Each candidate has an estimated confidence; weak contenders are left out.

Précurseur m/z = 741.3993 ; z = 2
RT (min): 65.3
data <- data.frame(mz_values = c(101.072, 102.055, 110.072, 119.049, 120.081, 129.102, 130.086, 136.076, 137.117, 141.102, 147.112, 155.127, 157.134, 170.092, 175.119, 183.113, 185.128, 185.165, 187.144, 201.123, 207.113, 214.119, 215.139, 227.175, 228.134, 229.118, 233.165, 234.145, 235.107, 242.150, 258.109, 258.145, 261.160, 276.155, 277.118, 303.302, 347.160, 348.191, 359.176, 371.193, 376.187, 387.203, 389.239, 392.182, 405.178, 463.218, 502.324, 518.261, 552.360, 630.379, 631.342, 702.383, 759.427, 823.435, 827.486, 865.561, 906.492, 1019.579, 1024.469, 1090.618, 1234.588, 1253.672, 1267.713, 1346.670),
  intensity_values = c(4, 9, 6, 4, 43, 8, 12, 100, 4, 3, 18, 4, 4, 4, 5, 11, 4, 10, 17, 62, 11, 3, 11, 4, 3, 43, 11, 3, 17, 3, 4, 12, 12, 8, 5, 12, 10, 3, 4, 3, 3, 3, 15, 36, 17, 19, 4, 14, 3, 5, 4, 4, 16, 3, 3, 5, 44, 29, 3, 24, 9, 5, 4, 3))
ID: DLYALFEQILEK - confident
Mods: none
Monoisotopic mass: 1480.7813 Da
Explained intensity: 80%
Bond coverage: 10 of 11
Source protein: Unconventional myosin-IXa (MYO9A, B2RTY4)
Protein's organism: Homo sapiens
Observed mass: 1480.784 Da
Annotation: 136.076 imm Y, 201.123 a2, 906.492 y7, 120.081 imm F, 229.118 b2, 392.182 b3, 1019.579 y8, 1090.618 y9, 463.218 b4, 147.112 y1, 405.178 internal FEQ, 235.107 internal YA, 759.427 y6, 389.239 y3, 518.261 internal LFEQ, 130.086 y1-NH3, 258.145 y2-H2O, 261.160 internal LF, 207.113 internal YA-CO, 233.165 internal LF-CO, 102.055 imm E, 129.102 y1-H2O, 276.155 y2, 630.379 y5, 277.118 internal FE, 1253.672 y10, 227.175 internal IL, 502.324 y4, 101.072 imm Q, 185.128 internal AL, 157.134 internal AL-CO, 258.109 internal EQ, 348.191 internal LYA, 242.150 internal QI, 371.193 internal EQI

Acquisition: The sample was taken from Homo sapiens. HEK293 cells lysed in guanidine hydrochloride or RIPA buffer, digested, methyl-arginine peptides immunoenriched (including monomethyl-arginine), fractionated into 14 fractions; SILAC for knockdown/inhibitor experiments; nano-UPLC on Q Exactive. Sample details: strain: HEK293; material: cells; extract: total proteome; method: SILAC labelling; fraction: 04. Enzyme: trypsin. The peptide ions were fragmented by HCD.